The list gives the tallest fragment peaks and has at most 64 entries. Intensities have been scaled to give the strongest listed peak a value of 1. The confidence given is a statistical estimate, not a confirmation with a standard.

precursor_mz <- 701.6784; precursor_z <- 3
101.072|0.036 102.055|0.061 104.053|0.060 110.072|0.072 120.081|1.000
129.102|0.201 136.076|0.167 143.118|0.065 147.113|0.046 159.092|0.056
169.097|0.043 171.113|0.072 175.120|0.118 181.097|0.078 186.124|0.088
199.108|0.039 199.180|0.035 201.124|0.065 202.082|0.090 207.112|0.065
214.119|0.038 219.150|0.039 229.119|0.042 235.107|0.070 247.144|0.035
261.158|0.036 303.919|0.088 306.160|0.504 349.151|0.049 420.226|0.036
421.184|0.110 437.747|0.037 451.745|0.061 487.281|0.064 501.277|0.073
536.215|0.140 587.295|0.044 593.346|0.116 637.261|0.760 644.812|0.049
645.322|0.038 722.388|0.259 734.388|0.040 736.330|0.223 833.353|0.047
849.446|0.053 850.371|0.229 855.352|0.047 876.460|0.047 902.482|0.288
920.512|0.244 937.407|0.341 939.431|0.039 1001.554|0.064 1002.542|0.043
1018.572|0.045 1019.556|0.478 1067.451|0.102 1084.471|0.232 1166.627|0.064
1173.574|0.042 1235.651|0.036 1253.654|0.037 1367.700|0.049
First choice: KGFFIEPTVFSNVTDDMR (0.99)
Mods: none; Chemical formula: C95H143N23O29S; Share of listed intensity explained: 79%; Backbone bonds with an ion: 12 of 17; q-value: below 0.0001; From protein: Retinal dehydrogenase 2 (Aldh1a2, Q62148); Residues: 395-412; Organism: Mus musculus; Order not fixed by the main ion series: K1-G2, F3-I5, P7-V9
Assigned peaks:
  102.06 E immonium
  104.05 M immonium
  120.08 F immonium
  169.10 b(2)-NH3
  171.11 internal PT-CO
  175.12 y(1)
  181.10 internal PT-H2O
  186.12 b(2)
  199.11 internal PT
  201.12 internal TV
  202.08 internal SN
  207.11 internal FS-CO
  214.12 internal NV
  219.15 internal VF-CO
  235.11 internal FS
  247.14 internal VF
  261.16 internal FI
  306.16 y(2)
  349.15 internal FSN
  421.18 y(3)
  451.75 b(8)-H2O²⁺
  501.28 b(9)-H2O²⁺
  536.22 y(4)
  593.35 b(5)
  637.26 y(5)
  722.39 b(6)
  736.33 y(6)
  833.35 y(7)-NH3
  850.37 y(7)
  902.48 b(8)-H2O
  937.41 y(8)
  1001.55 b(9)-H2O
  1019.56 b(9)
  1067.45 y(9)-NH3
  1084.47 y(9)
  1166.63 b(10)
  1235.65 b(11)-H2O
  1253.65 b(11)
  1367.70 b(12)

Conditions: Sample origin: Mus musculus. Proximal and distal colonic epithelium of healthy wild-type mice were compared using a combined metabolomics, lipidomics and proteomics workflow. Each colon region was sampled from four mice in three biopsies each. The proteomics data are label-free. Conditions of this sample: genotype: wild type; health: healthy. The protease here was trypsin. Instrument used: Q Exactive HF-X. Fragmentation used: HCD.